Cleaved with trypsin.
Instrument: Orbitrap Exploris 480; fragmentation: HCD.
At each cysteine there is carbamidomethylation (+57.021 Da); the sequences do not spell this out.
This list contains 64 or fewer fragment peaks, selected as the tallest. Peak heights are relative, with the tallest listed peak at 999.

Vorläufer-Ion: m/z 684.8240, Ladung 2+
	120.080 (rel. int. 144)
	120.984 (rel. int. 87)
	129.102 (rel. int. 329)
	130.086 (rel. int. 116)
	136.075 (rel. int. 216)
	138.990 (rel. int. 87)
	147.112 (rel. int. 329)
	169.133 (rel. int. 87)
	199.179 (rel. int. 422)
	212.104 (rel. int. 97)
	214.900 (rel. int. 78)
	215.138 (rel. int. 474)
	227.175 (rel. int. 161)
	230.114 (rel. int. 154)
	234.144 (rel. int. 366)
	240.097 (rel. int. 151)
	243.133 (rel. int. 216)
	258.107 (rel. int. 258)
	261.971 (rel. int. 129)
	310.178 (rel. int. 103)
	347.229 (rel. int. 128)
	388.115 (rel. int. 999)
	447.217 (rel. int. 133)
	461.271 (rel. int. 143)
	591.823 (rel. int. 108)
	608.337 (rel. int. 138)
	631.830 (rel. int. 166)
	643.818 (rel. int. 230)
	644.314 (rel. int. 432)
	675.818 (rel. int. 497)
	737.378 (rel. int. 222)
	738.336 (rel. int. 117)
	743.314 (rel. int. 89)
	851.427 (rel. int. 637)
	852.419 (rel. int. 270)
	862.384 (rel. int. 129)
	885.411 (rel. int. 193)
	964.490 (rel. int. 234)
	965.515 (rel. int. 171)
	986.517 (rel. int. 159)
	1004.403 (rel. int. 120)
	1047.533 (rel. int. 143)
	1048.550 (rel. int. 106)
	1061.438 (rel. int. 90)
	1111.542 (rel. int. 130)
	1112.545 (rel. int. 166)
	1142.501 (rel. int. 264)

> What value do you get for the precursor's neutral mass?
Neutral mass: 1367.633 Da; formula: (m/z − 1.00728) × 2.

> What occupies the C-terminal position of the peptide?
K = lysine.

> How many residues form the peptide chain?
11 residues.

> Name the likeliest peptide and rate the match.
QEM[Oxidation]INEFNLSK, very high, 99%

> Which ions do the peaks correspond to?
120.08: Imm-F; 129.10: y1-H2O; 130.09: y1-NH3; 147.11: y1; 230.11: a2; 234.14: y2; 240.10: b2-H2O; 258.11: b2; 347.23: y3; 388.12: b3-NH3; 461.27: y4; 608.34: y5; 675.82: parent-H2O^2+; 737.38: y6; 851.43: y7; 1004.40: b8-H2O; 1111.54: y9; 1112.55: y9 13C